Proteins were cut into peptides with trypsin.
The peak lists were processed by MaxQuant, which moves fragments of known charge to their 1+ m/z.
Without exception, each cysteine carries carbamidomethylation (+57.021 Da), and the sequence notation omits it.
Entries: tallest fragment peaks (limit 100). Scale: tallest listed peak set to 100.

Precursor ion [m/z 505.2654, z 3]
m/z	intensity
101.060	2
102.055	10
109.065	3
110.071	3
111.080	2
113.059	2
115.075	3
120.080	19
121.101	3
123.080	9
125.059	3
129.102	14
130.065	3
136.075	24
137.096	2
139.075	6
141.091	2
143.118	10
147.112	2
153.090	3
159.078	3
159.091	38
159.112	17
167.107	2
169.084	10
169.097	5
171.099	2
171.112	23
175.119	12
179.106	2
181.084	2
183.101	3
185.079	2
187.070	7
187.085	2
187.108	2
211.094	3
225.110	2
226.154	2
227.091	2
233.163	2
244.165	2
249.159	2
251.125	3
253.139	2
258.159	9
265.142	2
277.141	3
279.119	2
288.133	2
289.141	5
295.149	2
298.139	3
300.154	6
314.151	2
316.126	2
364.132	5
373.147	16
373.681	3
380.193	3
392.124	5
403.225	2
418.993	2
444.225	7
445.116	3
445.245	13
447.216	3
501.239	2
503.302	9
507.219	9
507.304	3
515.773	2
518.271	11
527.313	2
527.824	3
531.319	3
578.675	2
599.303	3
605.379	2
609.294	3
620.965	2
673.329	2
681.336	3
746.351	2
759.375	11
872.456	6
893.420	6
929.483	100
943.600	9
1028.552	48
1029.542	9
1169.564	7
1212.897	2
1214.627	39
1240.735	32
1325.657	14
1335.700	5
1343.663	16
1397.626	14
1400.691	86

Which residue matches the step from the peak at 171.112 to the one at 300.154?
A difference of 129.042 is observed; it matches glutamate (E), residue mass 129.043.

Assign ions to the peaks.
  175.119 y1
  403.225 y3
  759.375 y5
  380.193 y5²⁺
  872.456 y6
  929.483 y7
  1028.552 y8
  1214.627 y9
  1343.663 y10
  1400.691 y11
  171.112 b2
  300.154 b3
  599.303 y9-NH3²⁺
  1325.657 y10-H2O
  143.118 a2
  187.070 internal GE
  288.133 internal EW-CO
  316.126 internal EW
  373.147 internal GEW
  102.055 imm E
  159.091 imm W

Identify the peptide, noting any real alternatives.
- LGEWVGLCK[Crotonyl]IDR [probable, 90%]

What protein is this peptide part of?
Small ribosomal subunit protein eS12 (RPS12, P25398, Homo sapiens), residues 85 to 96 (not unique: other genes encoding it, 1).

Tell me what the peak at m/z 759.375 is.
At m/z 759.375: y5, corresponding to the last 5 residues (CKIDR), charge 1+.

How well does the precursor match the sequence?
We calculate m/z 505.2659, so the error is -1.0 ppm.

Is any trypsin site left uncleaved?
There are none.